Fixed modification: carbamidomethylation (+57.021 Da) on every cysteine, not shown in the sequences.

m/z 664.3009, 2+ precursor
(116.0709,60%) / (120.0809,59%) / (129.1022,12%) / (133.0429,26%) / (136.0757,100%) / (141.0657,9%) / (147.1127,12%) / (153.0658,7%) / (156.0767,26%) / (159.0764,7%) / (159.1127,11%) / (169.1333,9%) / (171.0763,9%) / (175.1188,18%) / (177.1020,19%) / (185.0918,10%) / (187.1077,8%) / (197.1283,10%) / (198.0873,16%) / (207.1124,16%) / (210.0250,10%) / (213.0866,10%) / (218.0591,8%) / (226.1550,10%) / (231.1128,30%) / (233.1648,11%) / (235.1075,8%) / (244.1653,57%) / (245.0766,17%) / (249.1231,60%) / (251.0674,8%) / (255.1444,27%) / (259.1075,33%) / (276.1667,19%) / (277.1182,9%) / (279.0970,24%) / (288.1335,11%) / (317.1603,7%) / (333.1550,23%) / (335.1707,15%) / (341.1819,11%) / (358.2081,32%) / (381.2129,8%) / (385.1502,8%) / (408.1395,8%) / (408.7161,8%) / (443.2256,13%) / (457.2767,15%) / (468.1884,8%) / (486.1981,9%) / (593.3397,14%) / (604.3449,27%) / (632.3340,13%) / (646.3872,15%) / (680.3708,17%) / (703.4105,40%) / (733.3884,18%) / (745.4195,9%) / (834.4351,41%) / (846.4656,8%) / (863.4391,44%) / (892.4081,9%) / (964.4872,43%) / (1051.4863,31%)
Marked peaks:
120.0809	Imm-F
129.1022	y1-H2O+
133.0429	Imm-C(cam)
147.1127	y1+
226.1550	y2-H2O+
244.1653	y2+
249.1231	a2+
259.1075	b2-H2O+
277.1182	b2+
341.1819	y3-NH3+
358.2081	y3+
408.7161	y7-H2O++
457.2767	y4+
604.3449	y5+
733.3884	y6+
834.4351	y7+
1051.4863	y9+
Hits:
#1 EFGCTEFVNPK: secure
Modified residues: only the fixed ones
Molecular formula: C59H86N14O19S
Calculated monoisotopic mass: 1326.5914 Da
Mass error: -3.2 ppm
Intensity explained: 36%
Bonds covered: 8 of 10
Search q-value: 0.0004
Organism: Porites lobata
Neutral mass: 1326.587 Da
Likely also present: GTGFTCGGSLITR, charge 2, m/z 663.83; its peaks: b2+ 159.0764, y1+ 175.1188, y2+ 276.1667, y6+ 646.3872, y7+ 703.4105, y8+ 863.4391, y9+ 964.4872

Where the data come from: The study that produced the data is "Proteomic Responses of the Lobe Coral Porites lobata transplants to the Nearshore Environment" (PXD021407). Sample source (organism): Porites lobata. The sample: material: coral fragment; extract: host S9 post-mitochondrial protein fraction, tryptic digest. Protease: trypsin. Mass spectrometer: Q Exactive. Fragmentation method: HCD.